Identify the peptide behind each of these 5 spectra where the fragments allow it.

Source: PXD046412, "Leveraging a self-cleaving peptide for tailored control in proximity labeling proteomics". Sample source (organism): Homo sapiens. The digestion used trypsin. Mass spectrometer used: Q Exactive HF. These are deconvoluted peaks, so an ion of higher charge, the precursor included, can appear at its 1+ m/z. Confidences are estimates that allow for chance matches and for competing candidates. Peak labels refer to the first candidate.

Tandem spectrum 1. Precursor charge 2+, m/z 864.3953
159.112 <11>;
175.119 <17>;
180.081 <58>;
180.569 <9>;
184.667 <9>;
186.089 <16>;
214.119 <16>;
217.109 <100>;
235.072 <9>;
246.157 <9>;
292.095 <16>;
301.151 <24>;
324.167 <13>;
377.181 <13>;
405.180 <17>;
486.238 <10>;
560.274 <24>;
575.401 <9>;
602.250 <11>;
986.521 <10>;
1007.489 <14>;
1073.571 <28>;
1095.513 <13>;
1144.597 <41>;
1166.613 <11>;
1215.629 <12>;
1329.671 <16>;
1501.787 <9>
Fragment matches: none
Suggested sequence: not identified
Precursor neutral mass: 1726.776 Da

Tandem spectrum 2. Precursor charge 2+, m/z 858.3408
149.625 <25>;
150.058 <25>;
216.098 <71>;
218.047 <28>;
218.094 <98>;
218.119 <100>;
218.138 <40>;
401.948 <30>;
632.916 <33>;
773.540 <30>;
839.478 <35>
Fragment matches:
216.098 b2 +SQ
Suggested sequence: SQMTQEASDEAEDM[Oxidation]K (very low) / SQM[Oxidation]TQEASDEAEDMK (very low)
Precursor neutral mass: 1714.667 Da

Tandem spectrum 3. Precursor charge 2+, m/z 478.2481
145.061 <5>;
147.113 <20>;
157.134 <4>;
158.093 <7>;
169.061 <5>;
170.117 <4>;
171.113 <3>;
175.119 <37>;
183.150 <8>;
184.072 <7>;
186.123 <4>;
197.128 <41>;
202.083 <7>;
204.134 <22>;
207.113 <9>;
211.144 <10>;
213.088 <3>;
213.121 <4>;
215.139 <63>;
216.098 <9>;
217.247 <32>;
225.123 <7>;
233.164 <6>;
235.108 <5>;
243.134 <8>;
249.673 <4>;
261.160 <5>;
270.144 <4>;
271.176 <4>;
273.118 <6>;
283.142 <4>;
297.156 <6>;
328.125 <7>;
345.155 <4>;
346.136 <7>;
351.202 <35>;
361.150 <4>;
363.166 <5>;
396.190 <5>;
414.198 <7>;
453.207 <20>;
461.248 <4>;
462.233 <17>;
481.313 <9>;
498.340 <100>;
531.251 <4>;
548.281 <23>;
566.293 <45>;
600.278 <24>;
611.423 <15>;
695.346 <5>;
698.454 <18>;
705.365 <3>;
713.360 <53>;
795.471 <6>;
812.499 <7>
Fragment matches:
147.113 y1 +K
204.134 y2 +G
351.202 y3 +F
566.293 y5 +SQ
713.360 y6 +F
243.134 b2 +EL
186.123 y2-H2O
461.248 y4-H2O
462.233 y4-NH3
548.281 y5-H2O
695.346 y6-H2O
225.123 b2-H2O
215.139 a2
345.155 int. FSQ-H2O
363.166 int. FSQ
Suggested sequence: ELFSQFGK (fairly high)
Error: +0.6 ppm; Explained intensity: 40%; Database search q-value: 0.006; Source protein: Polyadenylate-binding protein 4 (PABPC4, Q13310); Residues: 209-216; Precursor neutral mass: 954.482 Da

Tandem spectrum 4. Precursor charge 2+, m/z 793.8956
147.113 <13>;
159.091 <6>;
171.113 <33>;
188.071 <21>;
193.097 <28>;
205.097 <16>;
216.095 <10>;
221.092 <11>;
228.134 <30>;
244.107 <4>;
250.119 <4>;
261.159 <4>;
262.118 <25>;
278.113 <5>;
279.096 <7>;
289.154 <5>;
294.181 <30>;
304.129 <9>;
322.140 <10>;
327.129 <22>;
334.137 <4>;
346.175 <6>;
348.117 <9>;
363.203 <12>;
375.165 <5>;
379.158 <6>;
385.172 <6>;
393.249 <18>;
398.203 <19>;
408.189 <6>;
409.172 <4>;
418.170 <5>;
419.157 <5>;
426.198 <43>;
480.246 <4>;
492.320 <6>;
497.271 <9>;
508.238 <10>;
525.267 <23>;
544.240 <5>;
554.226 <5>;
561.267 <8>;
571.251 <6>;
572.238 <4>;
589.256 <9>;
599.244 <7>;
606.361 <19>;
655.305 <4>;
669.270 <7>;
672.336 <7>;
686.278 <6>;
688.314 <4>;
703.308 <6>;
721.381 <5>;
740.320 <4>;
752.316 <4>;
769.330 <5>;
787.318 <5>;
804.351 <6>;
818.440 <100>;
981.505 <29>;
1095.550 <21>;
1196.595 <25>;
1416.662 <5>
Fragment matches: none
Suggested sequence: unknown
Precursor neutral mass: 1585.777 Da

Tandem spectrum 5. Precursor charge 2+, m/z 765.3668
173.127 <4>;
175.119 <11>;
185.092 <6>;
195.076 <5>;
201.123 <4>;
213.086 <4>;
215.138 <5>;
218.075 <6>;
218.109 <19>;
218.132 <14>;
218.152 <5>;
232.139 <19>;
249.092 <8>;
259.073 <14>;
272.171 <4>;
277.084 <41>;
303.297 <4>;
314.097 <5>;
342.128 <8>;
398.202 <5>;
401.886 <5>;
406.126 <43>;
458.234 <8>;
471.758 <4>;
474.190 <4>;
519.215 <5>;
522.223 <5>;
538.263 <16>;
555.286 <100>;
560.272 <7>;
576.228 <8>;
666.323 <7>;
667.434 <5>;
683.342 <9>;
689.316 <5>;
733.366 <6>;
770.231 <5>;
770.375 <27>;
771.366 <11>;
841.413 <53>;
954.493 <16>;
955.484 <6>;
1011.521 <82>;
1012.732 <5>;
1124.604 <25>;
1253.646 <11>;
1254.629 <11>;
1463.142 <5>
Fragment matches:
175.119 y1 +R
232.139 y2 +G
458.234 y4 +PE
555.286 y5 +P
683.342 y6 +Q
770.375 y7 +S
841.413 y8 +A
954.493 y9 +L
1011.521 y10 +G
1124.604 y11 +L
1253.646 y12 +E
277.084 b2 +M[Oxidation]E
406.126 b3 +E
519.215 b4 +L
576.228 b5 +G
689.316 b6 +L
538.263 y5-NH3
666.323 y6-NH3
213.086 b2-CH4SO
259.073 b2-H2O
342.128 b3-CH4SO
249.092 a2
733.366 p-CH4SO++
Suggested sequence: M[Oxidation]EELGLASQPPEGR (fairly high)
Error: -0.1 ppm; Explained intensity: 77%; Precursor neutral mass: 1528.719 Da